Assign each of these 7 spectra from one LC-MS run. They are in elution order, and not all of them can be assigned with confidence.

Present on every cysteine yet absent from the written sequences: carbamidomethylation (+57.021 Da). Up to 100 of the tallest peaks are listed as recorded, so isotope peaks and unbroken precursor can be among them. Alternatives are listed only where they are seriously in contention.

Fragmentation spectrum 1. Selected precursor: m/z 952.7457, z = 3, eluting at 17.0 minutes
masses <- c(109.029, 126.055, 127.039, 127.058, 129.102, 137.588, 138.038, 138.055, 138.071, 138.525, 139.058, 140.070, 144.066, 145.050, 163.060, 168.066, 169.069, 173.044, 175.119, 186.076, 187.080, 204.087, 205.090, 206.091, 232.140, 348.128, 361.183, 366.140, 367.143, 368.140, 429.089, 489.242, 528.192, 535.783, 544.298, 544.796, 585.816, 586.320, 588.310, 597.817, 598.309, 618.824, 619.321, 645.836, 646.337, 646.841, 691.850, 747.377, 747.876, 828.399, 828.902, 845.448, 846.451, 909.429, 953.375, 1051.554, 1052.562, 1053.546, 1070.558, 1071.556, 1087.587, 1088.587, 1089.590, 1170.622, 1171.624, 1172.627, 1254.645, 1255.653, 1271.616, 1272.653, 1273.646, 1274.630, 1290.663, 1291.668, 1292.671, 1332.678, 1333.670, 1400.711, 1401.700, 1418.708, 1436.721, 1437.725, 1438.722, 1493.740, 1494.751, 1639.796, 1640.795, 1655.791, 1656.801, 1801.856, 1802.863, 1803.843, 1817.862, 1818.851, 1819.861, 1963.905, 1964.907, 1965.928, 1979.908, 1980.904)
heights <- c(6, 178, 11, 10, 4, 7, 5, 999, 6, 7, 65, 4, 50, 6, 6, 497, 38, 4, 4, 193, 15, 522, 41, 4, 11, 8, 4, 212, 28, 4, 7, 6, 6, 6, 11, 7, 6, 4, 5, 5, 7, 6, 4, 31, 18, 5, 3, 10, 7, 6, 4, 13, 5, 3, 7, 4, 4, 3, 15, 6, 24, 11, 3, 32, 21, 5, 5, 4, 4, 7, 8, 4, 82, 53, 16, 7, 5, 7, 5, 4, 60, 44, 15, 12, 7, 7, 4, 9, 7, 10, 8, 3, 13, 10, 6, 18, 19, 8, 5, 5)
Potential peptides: {"KN[Glycan:HexNAc4Hex5Fuc1]GSLVQEGR": 0.90}
Molecular formula: C112H190N20O65
Calculated mass: 2855.2177 Da
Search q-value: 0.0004
Species: Mus musculus
Precursor neutral mass: 2855.215 Da
Peak labels:
- oxonium HexNAc fragment, 138.055
- oxonium HexNAc fragment isotope, 139.058
- oxonium HexNAc fragment, 144.066
- oxonium HexNAc-2H2O, 168.066
- oxonium HexNAc-2H2O isotope, 169.069
- oxonium HexNAc-H2O, 186.076
- oxonium HexNAc-H2O isotope, 187.080
- oxonium HexNAc, 204.087
- oxonium HexNAc isotope, 205.090
- oxonium HexNAc 2nd isotope, 206.091
- y2, 232.140
- oxonium HexHexNAc, 366.140
- oxonium HexHexNAc isotope, 367.143
- Y0++, 544.298
- Y0++ isotope, 544.796
- Y1++, 645.836
- Y1++ isotope, 646.337
- Y1++ 2nd isotope, 646.841
- Y2++, 747.377
- Y2++ isotope, 747.876
- y8, 845.448
- y8 isotope, 846.451
- Y0, 1087.587
- Y0 isotope, 1088.587
- Y0 2nd isotope, 1089.590
- Y1, 1290.663
- Y1 isotope, 1291.668
- Y1 2nd isotope, 1292.671
- Y1+Fuc, 1436.721
- Y1+Fuc isotope, 1437.725
- Y1+Fuc 2nd isotope, 1438.722
- Y2, 1493.740
- Y2 isotope, 1494.751
- Y4, 1817.862
- Y4 isotope, 1818.851
- Y4 2nd isotope, 1819.861

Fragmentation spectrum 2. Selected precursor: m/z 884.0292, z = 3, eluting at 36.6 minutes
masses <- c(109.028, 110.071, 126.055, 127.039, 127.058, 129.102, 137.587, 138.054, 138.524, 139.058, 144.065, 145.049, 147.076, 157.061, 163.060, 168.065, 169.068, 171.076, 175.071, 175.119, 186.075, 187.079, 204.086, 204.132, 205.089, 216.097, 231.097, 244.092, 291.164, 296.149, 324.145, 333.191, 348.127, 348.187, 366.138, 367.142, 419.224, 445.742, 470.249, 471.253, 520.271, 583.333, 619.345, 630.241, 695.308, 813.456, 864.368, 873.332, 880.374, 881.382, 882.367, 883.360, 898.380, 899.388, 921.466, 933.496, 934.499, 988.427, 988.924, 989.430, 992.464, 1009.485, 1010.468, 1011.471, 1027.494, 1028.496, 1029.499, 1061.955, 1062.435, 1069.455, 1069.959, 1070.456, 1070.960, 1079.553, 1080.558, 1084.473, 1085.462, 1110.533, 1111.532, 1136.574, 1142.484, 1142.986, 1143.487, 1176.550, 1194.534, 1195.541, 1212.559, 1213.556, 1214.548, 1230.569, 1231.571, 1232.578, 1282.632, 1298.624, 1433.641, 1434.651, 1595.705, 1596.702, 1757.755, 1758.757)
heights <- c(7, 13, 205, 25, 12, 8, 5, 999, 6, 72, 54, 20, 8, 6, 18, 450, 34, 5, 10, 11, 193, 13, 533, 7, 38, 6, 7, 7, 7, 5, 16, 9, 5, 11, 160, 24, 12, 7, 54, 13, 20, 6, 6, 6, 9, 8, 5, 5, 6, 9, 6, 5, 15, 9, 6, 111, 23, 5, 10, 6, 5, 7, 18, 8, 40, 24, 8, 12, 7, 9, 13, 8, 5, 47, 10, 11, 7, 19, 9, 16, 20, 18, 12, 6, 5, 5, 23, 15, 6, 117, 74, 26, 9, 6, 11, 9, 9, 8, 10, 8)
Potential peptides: not identified
Precursor neutral mass: 2649.066 Da

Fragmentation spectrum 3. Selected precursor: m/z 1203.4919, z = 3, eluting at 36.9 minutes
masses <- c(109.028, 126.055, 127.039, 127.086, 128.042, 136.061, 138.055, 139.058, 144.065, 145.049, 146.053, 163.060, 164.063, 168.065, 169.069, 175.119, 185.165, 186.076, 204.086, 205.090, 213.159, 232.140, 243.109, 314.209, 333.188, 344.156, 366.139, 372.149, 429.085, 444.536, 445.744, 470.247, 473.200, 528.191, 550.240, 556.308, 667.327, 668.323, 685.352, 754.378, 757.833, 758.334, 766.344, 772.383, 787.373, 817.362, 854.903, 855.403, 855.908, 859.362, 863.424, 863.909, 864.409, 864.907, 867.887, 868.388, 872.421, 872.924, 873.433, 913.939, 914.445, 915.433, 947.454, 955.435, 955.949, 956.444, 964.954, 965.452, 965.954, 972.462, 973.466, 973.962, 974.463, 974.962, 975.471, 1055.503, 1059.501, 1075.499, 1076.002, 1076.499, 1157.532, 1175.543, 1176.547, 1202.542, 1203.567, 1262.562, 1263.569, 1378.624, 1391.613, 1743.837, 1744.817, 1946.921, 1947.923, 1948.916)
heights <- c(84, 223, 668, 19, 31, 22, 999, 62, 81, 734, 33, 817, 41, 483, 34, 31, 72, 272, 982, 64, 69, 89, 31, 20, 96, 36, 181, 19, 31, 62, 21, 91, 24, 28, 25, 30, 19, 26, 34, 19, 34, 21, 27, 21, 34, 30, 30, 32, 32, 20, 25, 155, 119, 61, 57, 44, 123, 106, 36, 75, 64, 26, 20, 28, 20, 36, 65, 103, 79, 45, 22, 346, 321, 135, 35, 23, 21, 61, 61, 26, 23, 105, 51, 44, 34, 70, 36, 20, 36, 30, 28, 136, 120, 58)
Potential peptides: {"VLTNQESPYQN[Glycan:HexNAc2Hex9]HTGR": 0.90}
Molecular formula: C143H230N26O81
Calculated mass: 3607.4678 Da
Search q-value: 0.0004
Species: Mus musculus
Precursor neutral mass: 3607.454 Da
Peak labels:
- oxonium HexNAc fragment, 138.055
- oxonium HexNAc fragment isotope, 139.058
- oxonium HexNAc fragment, 144.065
- oxonium HexNAc-2H2O, 168.065
- oxonium HexNAc-2H2O isotope, 169.069
- y1, 175.119
- a2, 185.165
- oxonium HexNAc-H2O, 186.076
- oxonium HexNAc, 204.086
- oxonium HexNAc isotope, 205.090
- b2, 213.159
- y2, 232.140
- internal-NQ, 243.109
- b3, 314.209
- y3, 333.188
- internal-TNQ, 344.156
- oxonium HexHexNAc, 366.139
- internal-NQE, 372.149
- y4, 470.247
- internal-TNQE, 473.200
- oxonium Hex2HexNAc, 528.191
- b5, 556.308
- b6-NH3, 668.323
- b6, 685.352
- b7-H2O, 754.378
- y13-NH3++, 757.833
- y13-NH3++ isotope, 758.334
- y13++, 766.344
- b7, 772.383
- Y0++, 872.421
- Y0++ isotope, 872.924
- Y0++ 2nd isotope, 873.433
- y8-NH3, 955.435
- y8, 972.462
- y8 isotope, 973.466
- Y1++, 973.962
- Y1++ isotope, 974.463
- Y1++ 2nd isotope, 974.962
- Y1++ 3rd isotope, 975.471
- y9, 1059.501
- Y2++, 1075.499
- Y2++ isotope, 1076.002
- Y2++ 2nd isotope, 1076.499
- Y0, 1743.837
- Y1, 1946.921
- Y1 isotope, 1947.923
- Y1 2nd isotope, 1948.916

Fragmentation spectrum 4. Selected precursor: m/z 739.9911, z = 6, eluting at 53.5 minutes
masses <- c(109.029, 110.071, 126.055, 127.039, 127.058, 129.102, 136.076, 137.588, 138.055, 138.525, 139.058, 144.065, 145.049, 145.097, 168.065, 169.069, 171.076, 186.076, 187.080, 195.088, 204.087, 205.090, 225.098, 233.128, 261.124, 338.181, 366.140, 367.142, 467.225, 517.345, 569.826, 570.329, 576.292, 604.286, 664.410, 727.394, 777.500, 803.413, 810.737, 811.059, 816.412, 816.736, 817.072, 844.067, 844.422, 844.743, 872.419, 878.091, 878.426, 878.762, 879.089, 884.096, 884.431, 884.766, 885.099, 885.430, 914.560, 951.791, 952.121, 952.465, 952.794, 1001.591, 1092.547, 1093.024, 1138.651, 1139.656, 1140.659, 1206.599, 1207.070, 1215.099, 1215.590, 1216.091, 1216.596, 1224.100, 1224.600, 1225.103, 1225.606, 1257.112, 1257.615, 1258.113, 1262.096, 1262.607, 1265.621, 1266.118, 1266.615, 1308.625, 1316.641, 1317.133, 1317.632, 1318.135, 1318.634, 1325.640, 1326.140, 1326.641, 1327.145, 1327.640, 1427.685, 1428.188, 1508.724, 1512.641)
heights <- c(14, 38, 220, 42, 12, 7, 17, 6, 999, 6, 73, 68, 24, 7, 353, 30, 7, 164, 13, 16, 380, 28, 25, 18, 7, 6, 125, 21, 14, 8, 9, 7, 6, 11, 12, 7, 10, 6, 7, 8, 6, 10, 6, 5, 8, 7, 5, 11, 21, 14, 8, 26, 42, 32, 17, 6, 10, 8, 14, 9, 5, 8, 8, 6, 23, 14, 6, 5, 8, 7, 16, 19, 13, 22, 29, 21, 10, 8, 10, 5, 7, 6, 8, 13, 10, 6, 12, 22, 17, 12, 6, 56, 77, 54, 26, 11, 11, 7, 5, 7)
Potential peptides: {"HSIEHFNN[Glycan:HexNAc5Hex6]NTDHSHLFTLRK": 0.90}
Molecular formula: C183H284N40O87
Calculated mass: 4433.9028 Da
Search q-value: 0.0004
Species: Mus musculus
Precursor neutral mass: 4433.903 Da
Peak labels:
- imm H, 110.071
- y1-H2O, 129.102
- oxonium HexNAc fragment, 138.055
- oxonium HexNAc fragment isotope, 139.058
- oxonium HexNAc fragment, 144.065
- oxonium HexNAc-2H2O, 168.065
- oxonium HexNAc-2H2O isotope, 169.069
- oxonium HexNAc-H2O, 186.076
- oxonium HexNAc-H2O isotope, 187.080
- oxonium HexNAc, 204.087
- oxonium HexNAc isotope, 205.090
- b2, 225.098
- internal-SHL, 338.181
- oxonium HexHexNAc, 366.140
- oxonium HexHexNAc isotope, 367.142
- b4, 467.225
- a5, 576.292
- b5, 604.286
- y5, 664.410
- y6, 777.500
- Y1+++, 884.096
- Y1+++ isotope, 884.431
- Y1+++ 2nd isotope, 884.766
- Y1+++ 3rd isotope, 885.099
- y9, 1138.651
- y9 isotope, 1139.656
- y9 2nd isotope, 1140.659
- Y0++, 1224.100
- Y0++ isotope, 1224.600
- Y0++ 2nd isotope, 1225.103
- Y0++ 3rd isotope, 1225.606
- Y1++, 1325.640
- Y1++ isotope, 1326.140
- Y1++ 2nd isotope, 1326.641
- Y1++ 3rd isotope, 1327.145

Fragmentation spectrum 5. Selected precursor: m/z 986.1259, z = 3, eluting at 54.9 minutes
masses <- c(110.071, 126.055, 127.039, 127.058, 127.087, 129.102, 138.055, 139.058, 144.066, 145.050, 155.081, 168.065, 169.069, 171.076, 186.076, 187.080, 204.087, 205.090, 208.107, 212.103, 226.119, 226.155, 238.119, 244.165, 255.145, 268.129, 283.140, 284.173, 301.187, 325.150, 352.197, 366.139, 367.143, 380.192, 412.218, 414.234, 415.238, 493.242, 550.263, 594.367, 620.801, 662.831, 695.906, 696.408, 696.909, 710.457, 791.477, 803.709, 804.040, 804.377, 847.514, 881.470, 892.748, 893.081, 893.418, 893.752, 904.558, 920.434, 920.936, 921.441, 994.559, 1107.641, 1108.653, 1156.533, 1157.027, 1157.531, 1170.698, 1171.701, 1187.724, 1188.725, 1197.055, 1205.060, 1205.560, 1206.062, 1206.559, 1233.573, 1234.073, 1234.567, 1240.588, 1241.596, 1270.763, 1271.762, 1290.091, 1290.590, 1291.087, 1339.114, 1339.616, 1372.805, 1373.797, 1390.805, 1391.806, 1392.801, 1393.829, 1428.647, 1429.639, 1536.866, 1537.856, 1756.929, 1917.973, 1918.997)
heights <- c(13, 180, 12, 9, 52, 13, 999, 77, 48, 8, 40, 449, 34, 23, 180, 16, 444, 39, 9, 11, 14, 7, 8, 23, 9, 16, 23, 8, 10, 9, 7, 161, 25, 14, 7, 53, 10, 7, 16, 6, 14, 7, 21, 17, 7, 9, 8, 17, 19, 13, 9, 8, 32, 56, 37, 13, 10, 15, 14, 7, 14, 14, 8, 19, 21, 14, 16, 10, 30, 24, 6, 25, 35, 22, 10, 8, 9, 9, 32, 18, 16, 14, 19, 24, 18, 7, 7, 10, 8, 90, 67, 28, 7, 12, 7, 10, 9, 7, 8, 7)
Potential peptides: not identified
Precursor neutral mass: 2955.356 Da

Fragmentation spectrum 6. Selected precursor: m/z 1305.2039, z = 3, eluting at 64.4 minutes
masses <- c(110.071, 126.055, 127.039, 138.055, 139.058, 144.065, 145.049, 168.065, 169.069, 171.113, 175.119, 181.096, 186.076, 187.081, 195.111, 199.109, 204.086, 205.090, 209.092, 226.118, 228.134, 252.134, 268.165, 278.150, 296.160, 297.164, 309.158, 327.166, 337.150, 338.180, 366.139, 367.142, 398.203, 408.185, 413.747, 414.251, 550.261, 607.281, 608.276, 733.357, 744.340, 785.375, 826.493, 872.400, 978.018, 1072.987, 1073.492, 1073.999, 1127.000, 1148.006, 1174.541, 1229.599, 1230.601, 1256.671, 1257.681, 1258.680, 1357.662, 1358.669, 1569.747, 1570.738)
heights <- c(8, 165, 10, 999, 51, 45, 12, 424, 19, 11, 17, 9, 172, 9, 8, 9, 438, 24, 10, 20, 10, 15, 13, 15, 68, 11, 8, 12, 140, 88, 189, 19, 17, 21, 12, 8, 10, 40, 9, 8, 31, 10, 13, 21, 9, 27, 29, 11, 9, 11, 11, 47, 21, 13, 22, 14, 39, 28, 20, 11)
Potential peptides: {"NLTSCPDGAPFIQHGPDYR, glycosylated (about 1769 Da of glycan, composition uncertain)": 0.90}
Precursor neutral mass: 3912.590 Da
Peak labels:
- oxonium HexNAc fragment, 138.055
- oxonium HexNAc fragment isotope, 139.058
- oxonium HexNAc fragment, 144.065
- oxonium HexNAc-2H2O, 168.065
- oxonium HexNAc-2H2O isotope, 169.069
- y1, 175.119
- oxonium HexNAc-H2O, 186.076
- oxonium HexNAc-H2O isotope, 187.081
- oxonium HexNAc, 204.086
- oxonium HexNAc isotope, 205.090
- internal-GAP, 226.118
- b2, 228.134
- y2, 338.180
- oxonium HexHexNAc, 366.139
- oxonium HexHexNAc isotope, 367.142
- b4-H2O, 398.203
- y5, 607.281
- y6, 744.340
- y7, 872.400
- Y0++, 1072.987
- Y0++ isotope, 1073.492
- Y0++ 2nd isotope, 1073.999
- Y1++, 1174.541
- y10, 1229.599
- y10 isotope, 1230.601
- y12, 1357.662
- y12 isotope, 1358.669
- y14, 1569.747
- y14 isotope, 1570.738

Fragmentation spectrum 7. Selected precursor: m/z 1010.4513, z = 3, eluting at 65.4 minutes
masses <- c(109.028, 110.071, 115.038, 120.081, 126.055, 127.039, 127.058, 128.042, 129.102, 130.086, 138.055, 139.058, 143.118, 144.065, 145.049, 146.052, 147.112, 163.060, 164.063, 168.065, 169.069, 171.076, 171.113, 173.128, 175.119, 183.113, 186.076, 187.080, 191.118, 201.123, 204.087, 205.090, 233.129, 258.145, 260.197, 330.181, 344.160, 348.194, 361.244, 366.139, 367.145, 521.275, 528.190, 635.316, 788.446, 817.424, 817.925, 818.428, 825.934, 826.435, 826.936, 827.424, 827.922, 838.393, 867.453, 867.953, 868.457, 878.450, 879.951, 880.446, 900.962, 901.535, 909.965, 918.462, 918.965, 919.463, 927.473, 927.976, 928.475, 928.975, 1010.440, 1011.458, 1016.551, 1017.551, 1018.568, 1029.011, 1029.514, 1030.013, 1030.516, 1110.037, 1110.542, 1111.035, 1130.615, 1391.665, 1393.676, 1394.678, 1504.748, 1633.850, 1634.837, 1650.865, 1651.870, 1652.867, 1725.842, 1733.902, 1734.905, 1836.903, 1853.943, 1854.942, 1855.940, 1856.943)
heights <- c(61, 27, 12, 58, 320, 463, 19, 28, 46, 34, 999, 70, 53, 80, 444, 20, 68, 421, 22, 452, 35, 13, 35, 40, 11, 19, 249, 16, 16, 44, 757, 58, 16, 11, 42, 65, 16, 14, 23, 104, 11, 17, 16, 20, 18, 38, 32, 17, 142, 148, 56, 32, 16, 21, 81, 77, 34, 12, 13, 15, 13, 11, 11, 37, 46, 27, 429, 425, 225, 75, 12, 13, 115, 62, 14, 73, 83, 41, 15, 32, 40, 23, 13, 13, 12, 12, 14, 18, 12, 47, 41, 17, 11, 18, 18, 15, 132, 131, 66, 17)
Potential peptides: {"VTFLGNRIDN[Glycan:HexNAc2Hex6]CTLK": 0.90}
Molecular formula: C123H205N23O62S
Calculated mass: 3028.3316 Da
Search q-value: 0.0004
Species: Mus musculus
Precursor neutral mass: 3028.332 Da
Peak labels:
- imm F, 120.081
- y1-H2O, 129.102
- y1-NH3, 130.086
- oxonium HexNAc fragment, 138.055
- oxonium HexNAc fragment isotope, 139.058
- internal-LG-CO, 143.118
- oxonium HexNAc fragment, 144.065
- y1, 147.112
- oxonium HexNAc-2H2O, 168.065
- oxonium HexNAc-2H2O isotope, 169.069
- internal-LG, 171.113
- a2, 173.128
- b2-H2O, 183.113
- oxonium HexNAc-H2O, 186.076
- oxonium HexNAc-H2O isotope, 187.080
- b2, 201.123
- oxonium HexNAc, 204.087
- oxonium HexNAc isotope, 205.090
- y2, 260.197
- b3-H2O, 330.181
- b3, 348.194
- y3, 361.244
- oxonium HexHexNAc, 366.139
- oxonium HexHexNAc isotope, 367.145
- y4, 521.275
- oxonium Hex2HexNAc, 528.190
- y5, 635.316
- b7, 788.446
- Y0++, 825.934
- Y0++ isotope, 826.435
- Y0++ 2nd isotope, 826.936
- b8, 901.535
- Y1++, 927.473
- Y1++ isotope, 927.976
- Y1++ 2nd isotope, 928.475
- Y1++ 3rd isotope, 928.975
- b9, 1016.551
- b9 isotope, 1017.551
- Y2++, 1029.011
- Y2++ isotope, 1029.514
- Y2++ 2nd isotope, 1030.013
- Y2++ 3rd isotope, 1030.516
- Y3++, 1110.037
- Y3++ isotope, 1110.542
- Y3++ 2nd isotope, 1111.035
- b12, 1391.665
- b13, 1504.748
- Y0, 1650.865
- Y0 isotope, 1651.870
- Y0 2nd isotope, 1652.867
- Y1, 1853.943
- Y1 isotope, 1854.942
- Y1 2nd isotope, 1855.940
- Y1 3rd isotope, 1856.943

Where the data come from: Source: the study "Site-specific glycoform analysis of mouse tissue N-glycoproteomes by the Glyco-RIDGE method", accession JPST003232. The sample derives from Mus musculus. Tissue proteins digested, glycopeptides enriched and desialylated (sialidase), optionally fractionated on ODS; analysed on monolithic column nanoLC with LTQ Orbitrap Velos, data-dependent HCD. Conditions of this sample: material: spleen. Protease: trypsin. The instrument used was LTQ Orbitrap Velos.